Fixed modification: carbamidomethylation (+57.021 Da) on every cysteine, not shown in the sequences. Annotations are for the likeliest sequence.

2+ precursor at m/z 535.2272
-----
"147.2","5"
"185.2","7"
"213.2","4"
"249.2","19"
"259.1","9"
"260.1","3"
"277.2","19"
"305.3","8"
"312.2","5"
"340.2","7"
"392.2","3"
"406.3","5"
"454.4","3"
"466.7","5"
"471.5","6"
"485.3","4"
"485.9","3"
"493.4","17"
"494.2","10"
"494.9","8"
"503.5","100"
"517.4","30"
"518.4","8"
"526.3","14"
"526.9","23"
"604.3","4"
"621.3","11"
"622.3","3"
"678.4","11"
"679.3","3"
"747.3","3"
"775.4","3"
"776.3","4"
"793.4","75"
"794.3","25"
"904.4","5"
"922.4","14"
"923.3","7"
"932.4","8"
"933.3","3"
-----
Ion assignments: 147.2 = y1 | 305.3 = y3 | 406.3 = y4 | 493.4 = y5 | 621.3 = y6 | 678.4 = y7 | 793.4 = y8 | 922.4 = y9 | 277.2 = b2 | 392.2 = b3 | 923.3 = b9 | 604.3 = y6-NH3 | 775.4 = y8-H2O | 776.3 = y8-NH3 | 904.4 = y9-H2O | 259.1 = b2-H2O | 747.3 = b7-H2O | 249.2 = a2 | 526.3 = parent-H2O++ | 622.3 = y6 13C | 679.3 = y7 13C | 794.3 = y8 13C
Possible peptides:
1) M(+15.99)EN(+0.98)GQSTGTK (confidence 0.98)
Mods: oxidation on M1 and deamidation on N3
Molecular formula: C40H68N12O20S
Calculated monoisotopic mass: 1068.4394 Da
Precursor mass error: +0.5 ppm
Protein match: Poly(U)-binding-splicing factor PUF60 (Puf60, Q3UEB3)
Location: 49-58
Stretches of unproven order: G8-T9

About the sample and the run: The analysed material came from Mus musculus. Protease for the digest: trypsin. Setup: Orbitrap Fusion Lumos, HCD. Fragment tolerance: 0.5 m/z.